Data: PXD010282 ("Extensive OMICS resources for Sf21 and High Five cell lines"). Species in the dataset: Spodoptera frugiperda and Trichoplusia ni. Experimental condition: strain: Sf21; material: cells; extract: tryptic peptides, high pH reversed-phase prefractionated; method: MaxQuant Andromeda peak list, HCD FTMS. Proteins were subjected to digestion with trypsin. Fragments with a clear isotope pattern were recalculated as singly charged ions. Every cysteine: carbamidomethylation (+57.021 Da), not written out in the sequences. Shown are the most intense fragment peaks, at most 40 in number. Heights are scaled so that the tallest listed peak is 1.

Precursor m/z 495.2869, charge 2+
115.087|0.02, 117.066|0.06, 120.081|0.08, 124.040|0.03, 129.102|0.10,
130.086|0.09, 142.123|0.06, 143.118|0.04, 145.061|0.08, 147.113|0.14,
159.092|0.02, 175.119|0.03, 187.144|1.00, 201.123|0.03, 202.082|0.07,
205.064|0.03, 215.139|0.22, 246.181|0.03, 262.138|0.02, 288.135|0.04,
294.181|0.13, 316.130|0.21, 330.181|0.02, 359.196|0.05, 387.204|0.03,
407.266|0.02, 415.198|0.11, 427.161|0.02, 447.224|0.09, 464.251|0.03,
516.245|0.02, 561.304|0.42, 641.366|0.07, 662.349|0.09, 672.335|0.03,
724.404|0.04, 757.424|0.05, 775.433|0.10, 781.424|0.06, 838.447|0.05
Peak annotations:
* 147.113 = y1+ +K
* 246.181 = y2+ +V
* 464.251 = y3+ +W[Dioxidation]
* 561.304 = y4+ +P
* 662.349 = y5+ +T
* 775.433 = y6+ +L
* 215.139 = b2+ +TI
* 129.102 = y1-H2O+
* 130.086 = y1-NH3+
* 447.224 = y3-NH3+
* 757.424 = y6-H2O+
* 187.144 = a2+
* 288.135 = int(PW[Dioxidation]-CO)
* 316.130 = int(PW[Dioxidation])
* 415.198 = int(PW[Dioxidation]V)
* 516.245 = int(TPW[Dioxidation]V)
* 159.092 = imm(W)
Top hit: TILTPW[Dioxidation]VK
Certainty: 90%
PTMs: dioxidation on W6 | Chemical formula: C47H76N10O13 | Calculated monoisotopic mass: 988.5593 Da | Precursor mass error: -0.1 ppm | Bonds covered: 6 of 7 | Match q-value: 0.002 | Stretches of unproven order: T1-I2